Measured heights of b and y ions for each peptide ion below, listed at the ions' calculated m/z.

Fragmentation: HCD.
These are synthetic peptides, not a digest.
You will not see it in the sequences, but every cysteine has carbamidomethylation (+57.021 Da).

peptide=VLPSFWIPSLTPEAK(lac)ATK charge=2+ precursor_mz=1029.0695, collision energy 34
147.113	35	y1+
213.160	42	b2+
248.160	19	y2+
310.213	38	b3+
319.198	24	y3+
397.245	13	b4+
519.314	66	y4+
544.313	16	b5+
590.351	68	y5+
607.835	15	y11++
719.393	11	y6+
730.392	135	b6+
757.417	21	y13++
816.446	307	y7+
843.476	39	b7+
917.494	91	y8+
1030.578	34	y9+
1117.610	39	y10+
1214.663	999	y11+
1327.747	114	y12+
1513.826	62	y13+

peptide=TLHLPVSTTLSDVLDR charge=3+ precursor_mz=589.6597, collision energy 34
175.119	675	y1+
202.119	23	y3++
215.139	63	b2+
281.671	13	b5++
290.146	59	y2+
331.205	20	b6++
352.198	369	b3+
374.721	19	b7++
403.230	169	y3+
425.245	21	b8++
465.282	376	b4+
502.298	348	y4+
562.335	43	b5+
617.325	367	y5+
661.403	155	b6+
704.357	999	y6+
748.435	52	b7+
817.441	331	y7+
849.483	78	b8+
918.489	152	y8+
950.531	75	b9+
1106.569	17	y10+

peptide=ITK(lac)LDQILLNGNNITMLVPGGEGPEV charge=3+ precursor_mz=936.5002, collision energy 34
215.139	57	b2+
247.129	21	y2+
322.187	13	b5++
344.182	252	y3+
401.203	177	y4+
415.255	185	b3+
528.339	78	b4+
530.246	21	y5+
587.267	51	y6+
643.366	40	b5+
644.289	34	y7+
741.341	999	y8+
755.417	51	b13++
771.425	164	b6+
811.959	19	b14++
840.410	94	y9+
884.509	289	b7+
997.593	149	b8+
1110.677	65	b9+
1224.720	19	b10+

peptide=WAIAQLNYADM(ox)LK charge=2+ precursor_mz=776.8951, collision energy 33
147.113	97	y1+
258.124	999	b2+
260.197	58	y2+
371.208	198	b3+
407.232	115	y3+
442.245	71	b4+
522.259	121	y4+
570.303	35	b5+
593.296	153	y5+
683.388	27	b6+
756.360	162	y6+
870.403	250	y7+
983.487	280	y8+
1031.531	42	b9+
1111.545	144	y9+
1182.582	329	y10+
1295.666	123	y11+
1366.703	59	y12+

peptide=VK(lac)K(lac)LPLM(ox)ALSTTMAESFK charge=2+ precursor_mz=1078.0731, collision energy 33
147.113	52	y1+
294.181	82	y2+
300.192	814	b2+
381.213	109	y3+
500.308	999	b3+
510.256	68	y4+
581.293	93	y5+
613.392	86	b4+
710.445	16	b5+
712.333	79	y6+
771.881	39	y14++
813.381	114	y7+
823.529	15	b6+
828.423	25	y15++
914.429	130	y8+
1001.461	236	y9+
1114.545	103	y10+
1185.582	139	y11+
1332.617	66	y12+
1445.701	24	y13+
1542.754	278	y14+
1655.838	49	y15+

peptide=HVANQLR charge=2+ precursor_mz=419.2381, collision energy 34
175.119	999	y1+
237.135	48	b2+
288.203	238	y2+
308.172	157	b3+
332.182	71	b6++
416.262	418	y3+
422.215	109	b4+
550.273	43	b5+

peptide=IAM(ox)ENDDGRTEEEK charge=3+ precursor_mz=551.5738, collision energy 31
147.113	567	y1+
185.128	604	b2+
203.103	10	y3++
276.155	355	y2+
332.164	66	b3+
405.198	216	y3+
424.709	376	y7++
461.206	59	b4+
482.223	200	y8++
539.736	68	y9++
596.757	199	y10++
635.288	39	y5+
661.279	585	y11++
690.276	56	b6+
734.796	922	y12++
753.804	39	b13++
770.315	999	y13++
848.411	70	y7+
963.438	59	y8+
1078.465	57	y9+
1192.508	90	y10+
1321.550	76	y11+
1468.586	26	y12+

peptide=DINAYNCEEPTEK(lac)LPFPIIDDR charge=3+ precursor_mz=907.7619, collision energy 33
175.119	96	y1+
229.118	52	b2+
290.146	137	y2+
343.161	104	b3+
364.701	58	y6++
405.173	34	y3+
414.198	97	b4+
438.235	13	y7++
486.761	14	y8++
518.257	51	y4+
543.303	4	y9++
577.262	25	b5+
631.341	20	y5+
691.305	18	b6+
728.394	299	y6+
806.933	6	y13++
875.462	48	y7+
972.515	999	y8+
1085.599	98	y9+
1285.715	31	y10+
1414.758	11	y11+
1515.805	5	y12+
1612.858	17	y13+

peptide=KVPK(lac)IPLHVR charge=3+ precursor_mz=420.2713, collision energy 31
163.115	2	b3++
175.119	344	y1+
206.127	52	y3++
228.171	125	b2+
262.669	4	y4++
263.173	152	b4++
274.187	67	y2+
311.195	163	y5++
325.223	19	b3+
368.242	24	b6++
467.795	15	y7++
516.322	906	y8++
524.330	103	y4+
525.340	116	b4+
565.856	39	y9++
621.383	999	y5+
638.424	35	b5+
734.467	303	y6+
735.476	129	b6+
934.583	80	y7+